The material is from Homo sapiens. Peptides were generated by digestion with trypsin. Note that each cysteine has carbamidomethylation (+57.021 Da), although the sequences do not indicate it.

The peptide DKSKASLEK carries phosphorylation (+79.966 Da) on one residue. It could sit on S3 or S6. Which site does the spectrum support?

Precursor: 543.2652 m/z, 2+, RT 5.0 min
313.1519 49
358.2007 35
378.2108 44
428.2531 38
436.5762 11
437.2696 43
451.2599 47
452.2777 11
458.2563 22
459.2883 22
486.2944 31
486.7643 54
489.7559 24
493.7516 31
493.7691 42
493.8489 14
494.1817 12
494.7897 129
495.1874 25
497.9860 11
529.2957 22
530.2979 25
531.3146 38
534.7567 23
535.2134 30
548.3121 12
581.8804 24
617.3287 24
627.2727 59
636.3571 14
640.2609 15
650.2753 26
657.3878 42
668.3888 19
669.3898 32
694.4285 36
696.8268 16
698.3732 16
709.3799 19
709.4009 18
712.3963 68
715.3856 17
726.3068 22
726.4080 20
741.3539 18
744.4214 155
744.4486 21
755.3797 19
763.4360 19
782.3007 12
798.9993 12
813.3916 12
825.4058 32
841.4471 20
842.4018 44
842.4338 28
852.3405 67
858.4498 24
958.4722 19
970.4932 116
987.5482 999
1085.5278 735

What is seen for b5 at 530.2979, y5 at 627.2727 and y6 at 755.3797 fits S6 and does not fit S3. The modified residue is S6: DKSKAS[+79.9663]LEK.

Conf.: almost certain
Marked peaks: 313.1519 b3-H2O, 458.2563 y4-H3PO4, 529.2957 y5-H3PO4, 530.2979 b5, 534.7567 p-NH3²⁺, 627.2727 y5, 657.3878 y6-H3PO4, 712.3963 b7-H3PO4, 744.4214 y7-H3PO4, 755.3797 y6, 841.4471 b8-H3PO4, 842.4018 y7, 970.4932 y8, 1085.5278 p